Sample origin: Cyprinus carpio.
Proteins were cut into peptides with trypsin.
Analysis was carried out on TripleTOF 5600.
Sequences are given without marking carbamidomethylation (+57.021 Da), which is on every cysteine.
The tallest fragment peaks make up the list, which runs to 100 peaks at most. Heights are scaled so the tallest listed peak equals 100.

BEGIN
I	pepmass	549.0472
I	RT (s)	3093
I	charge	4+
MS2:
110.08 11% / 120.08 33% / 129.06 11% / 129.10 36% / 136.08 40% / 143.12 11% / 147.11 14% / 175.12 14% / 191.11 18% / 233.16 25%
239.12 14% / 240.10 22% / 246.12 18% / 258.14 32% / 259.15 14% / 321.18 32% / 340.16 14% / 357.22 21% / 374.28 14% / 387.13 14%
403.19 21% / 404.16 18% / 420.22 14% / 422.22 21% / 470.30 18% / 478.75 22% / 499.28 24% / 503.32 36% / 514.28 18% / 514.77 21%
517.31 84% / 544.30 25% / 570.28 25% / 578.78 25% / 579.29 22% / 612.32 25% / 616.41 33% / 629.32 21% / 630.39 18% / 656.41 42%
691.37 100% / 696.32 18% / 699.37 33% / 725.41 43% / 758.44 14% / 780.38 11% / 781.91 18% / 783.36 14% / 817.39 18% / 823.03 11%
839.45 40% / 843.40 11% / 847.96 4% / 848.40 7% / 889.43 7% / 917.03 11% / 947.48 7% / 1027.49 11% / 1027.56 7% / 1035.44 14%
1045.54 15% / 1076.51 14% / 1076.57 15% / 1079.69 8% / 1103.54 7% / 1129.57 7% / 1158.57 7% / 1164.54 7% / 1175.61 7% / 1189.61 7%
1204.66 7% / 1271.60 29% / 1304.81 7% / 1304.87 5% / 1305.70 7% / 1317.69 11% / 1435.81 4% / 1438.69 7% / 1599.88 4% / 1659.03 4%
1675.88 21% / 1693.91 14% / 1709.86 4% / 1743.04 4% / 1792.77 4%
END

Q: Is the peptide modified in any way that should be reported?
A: Modifications to report: none.

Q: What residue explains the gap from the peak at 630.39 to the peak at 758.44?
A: Taking the difference yields 128.05, in agreement with glutamine (Q), residue mass 128.06.

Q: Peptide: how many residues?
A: Length: 17 residues.

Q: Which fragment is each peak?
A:
mz,ion
175.12,y1 +R
517.31,y4 +LTQ
259.15,y4^2+
630.39,y5 +L
758.44,y6 +Q
129.10,b2^2+ +KK
616.41,b5 +VLF
1076.57,b8 +YCH
612.32,b9^2+ +F
780.38,y12-H2O^2+
120.08,imm(F)
136.08,imm(Y)

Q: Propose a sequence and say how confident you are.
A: KKVLFYCHFPDQLLTQR - 0.85 or QQM[Oxidation]QVLNDRLATYLEKVK - 0.10
Different peptides fit this precursor.

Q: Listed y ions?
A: y1, y4, y5 and y6.

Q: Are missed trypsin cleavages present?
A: 2 skipped, after K1 and K2.

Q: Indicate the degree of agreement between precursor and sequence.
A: The deviation from the calculated m/z of 549.0464 is +1.5 ppm.

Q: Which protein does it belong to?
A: Alpha-1,3/1,6-mannosyltransferase ALG2 (A0A8C2HZK8), residues 170 to 186 (other genes whose proteins hold it: 8).